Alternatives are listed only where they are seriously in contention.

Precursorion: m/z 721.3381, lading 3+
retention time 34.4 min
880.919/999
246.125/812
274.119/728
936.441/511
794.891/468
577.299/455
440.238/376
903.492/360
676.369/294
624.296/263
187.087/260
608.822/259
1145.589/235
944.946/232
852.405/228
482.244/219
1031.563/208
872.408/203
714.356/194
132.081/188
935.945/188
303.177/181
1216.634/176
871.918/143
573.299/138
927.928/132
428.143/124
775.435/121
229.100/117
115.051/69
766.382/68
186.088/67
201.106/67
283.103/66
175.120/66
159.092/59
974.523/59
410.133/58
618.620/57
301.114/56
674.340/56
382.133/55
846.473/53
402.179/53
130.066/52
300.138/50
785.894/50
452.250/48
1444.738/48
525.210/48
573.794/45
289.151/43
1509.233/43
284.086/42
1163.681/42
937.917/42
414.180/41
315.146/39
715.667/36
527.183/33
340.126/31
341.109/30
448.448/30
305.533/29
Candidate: SWQGDGSPMANGAGAVVHHQR (high)
Modified residues: none | Elemental formula: C90H136N32O29S | Calculated monoisotopic mass: 2160.9872 Da | Precursor error: +2.5 ppm | Protein's organism: Homo sapiens | Neutral mass: 2160.992 Da
Peak annotations: Imm-W = 159.09, y1+ = 175.12, QG internal = 186.09, PM-CO internal = 201.11, PM internal = 229.10, a2+ = 246.13, b2+ = 274.12, y4++ = 289.15, PMA internal = 300.14, QGD internal = 301.11, y2+ = 303.18, WQ internal = 315.15, b3+ = 402.18, PMAN internal = 414.18, y3+ = 440.24, y8++ = 452.25, y11++ = 573.30, y4+ = 577.30, y12++ = 608.82, y13++ = 674.34, y5+ = 676.37, y14-NH3++ = 714.36, precursor-NH3+++ = 715.67, y15++ = 766.38, y6+ = 775.44, y16-H2O++ = 785.89, y16++ = 794.89, y7+ = 846.47, y17++ = 852.41, y18-H2O++ = 871.92, y18-NH3++ = 872.41, y18++ = 880.92, y8+ = 903.49, y19-H2O++ = 935.95, y19-NH3++ = 936.44, y19++ = 944.95, y9+ = 974.52, y10+ = 1031.56, y11+ = 1145.59, y12+ = 1216.63, y14+ = 1444.74

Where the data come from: The sample was prepared from Homo sapiens. Cleavage enzyme: trypsin. Precursor fragmentation: HCD.